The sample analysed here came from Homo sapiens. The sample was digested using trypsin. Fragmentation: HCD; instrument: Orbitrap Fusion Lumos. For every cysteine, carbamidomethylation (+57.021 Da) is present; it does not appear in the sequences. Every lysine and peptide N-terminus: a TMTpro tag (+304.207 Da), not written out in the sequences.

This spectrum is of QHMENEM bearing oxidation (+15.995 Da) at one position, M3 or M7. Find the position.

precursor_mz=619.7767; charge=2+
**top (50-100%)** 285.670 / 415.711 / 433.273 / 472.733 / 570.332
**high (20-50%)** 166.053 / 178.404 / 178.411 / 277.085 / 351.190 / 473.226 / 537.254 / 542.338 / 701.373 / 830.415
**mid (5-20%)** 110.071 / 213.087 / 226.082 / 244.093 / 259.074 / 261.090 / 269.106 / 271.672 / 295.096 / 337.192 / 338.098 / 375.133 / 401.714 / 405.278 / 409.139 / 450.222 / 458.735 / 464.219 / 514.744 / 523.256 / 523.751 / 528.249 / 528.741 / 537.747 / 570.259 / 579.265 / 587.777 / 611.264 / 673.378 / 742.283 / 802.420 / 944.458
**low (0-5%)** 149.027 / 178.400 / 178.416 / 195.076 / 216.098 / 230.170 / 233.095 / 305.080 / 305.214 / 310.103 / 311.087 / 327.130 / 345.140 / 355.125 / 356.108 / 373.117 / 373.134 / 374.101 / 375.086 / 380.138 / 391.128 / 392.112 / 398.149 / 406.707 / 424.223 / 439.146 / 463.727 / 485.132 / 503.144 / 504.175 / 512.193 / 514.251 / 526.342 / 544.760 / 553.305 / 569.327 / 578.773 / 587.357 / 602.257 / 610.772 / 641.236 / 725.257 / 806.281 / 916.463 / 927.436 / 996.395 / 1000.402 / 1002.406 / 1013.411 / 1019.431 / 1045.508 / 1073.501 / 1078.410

The answer is M7, corresponding to QHMENEM[Oxidation]. Modification at M7 explains b4^2 at 415.711, b5^2 at 472.733 and b3 at 701.373; modification at M3 does not.

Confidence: 99%
Labelled peaks:
570.33  b2
433.27  b1
415.71  b4^2
472.73  b5^2
701.37  b3
166.05  y1
277.09  y2-H2O
830.42  b4
537.25  b6^2
542.34  a2
110.07  imm. H
673.38  a3
244.09  internal EN
944.46  b5
528.74  b6-NH3^2
587.78  precursor-CH4SO^2
611.26  precursor-NH3^2
375.13  internal MEN
405.28  a1
464.22  b5-NH3^2
226.08  internal EN-H2O
261.09  internal ME
802.42  a4
409.14  y3
528.25  b6-H2O^2
295.10  y2
269.11  internal HM
742.28  y6-CH4SO
806.28  y6
1073.50  b6
305.21  whole tag
463.73  b5-H2O^2
216.10  internal EN-CO
512.19  internal HMEN
504.18  internal MENE
610.77  precursor-H2O^2
355.13  internal ENE-H2O
392.11  y3-NH3
380.14  internal HME-H2O
391.13  y3-H2O
373.13  internal ENE
927.44  b5-NH3
398.15  internal HME
553.31  b2-NH3
406.71  b4-H2O^2
345.14  y3-CH4SO
916.46  a5
1045.51  a6
233.10  internal ME-CO